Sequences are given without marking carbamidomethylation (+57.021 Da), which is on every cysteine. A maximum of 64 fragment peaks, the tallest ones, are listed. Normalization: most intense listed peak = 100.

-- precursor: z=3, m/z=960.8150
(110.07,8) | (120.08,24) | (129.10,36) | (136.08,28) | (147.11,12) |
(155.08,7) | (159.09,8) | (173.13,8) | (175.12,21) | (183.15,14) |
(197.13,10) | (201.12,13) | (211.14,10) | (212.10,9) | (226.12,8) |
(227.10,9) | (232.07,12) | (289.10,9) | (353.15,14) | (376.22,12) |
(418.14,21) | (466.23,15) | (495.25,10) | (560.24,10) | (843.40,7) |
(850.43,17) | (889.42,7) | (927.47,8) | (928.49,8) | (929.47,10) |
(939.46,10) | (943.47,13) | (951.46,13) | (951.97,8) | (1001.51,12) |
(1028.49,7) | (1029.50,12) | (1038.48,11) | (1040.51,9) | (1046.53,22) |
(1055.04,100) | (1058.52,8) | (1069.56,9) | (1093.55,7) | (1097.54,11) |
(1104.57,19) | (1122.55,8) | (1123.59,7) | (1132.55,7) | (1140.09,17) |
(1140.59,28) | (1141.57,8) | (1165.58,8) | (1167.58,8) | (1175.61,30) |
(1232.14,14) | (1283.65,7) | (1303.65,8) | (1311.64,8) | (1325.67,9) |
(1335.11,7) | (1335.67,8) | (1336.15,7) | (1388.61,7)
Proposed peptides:
- CAGEIAAVPNNSFCAVGVAYGSRIAGIR (90%)
Modifications: only the fixed ones | Monoisotopic mass: 2879.4171 Da | Share of listed intensity explained: 42% | Neutral mass: 2879.423 Da | Residues the ladder does not order: C1-A2, P9-I27
Matched peaks:
- 1055.04: y20^2
- 1175.61: y23^2
- 1140.59: y22^2 13C
- 136.08: immonium Y
- 120.08: immonium F
- 1046.53: y20-17^2
- 175.12: y1
- 418.14: b4
- 1104.57: y21^2
- 1140.09: y22^2
- 1232.14: y24^2
- 232.07: b2
- 560.24: int. PNNSF
- 289.10: b3

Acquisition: Conditions of this sample: run type: standard. Fragmentation technique: HCD. Origin: chemical peptide synthesis.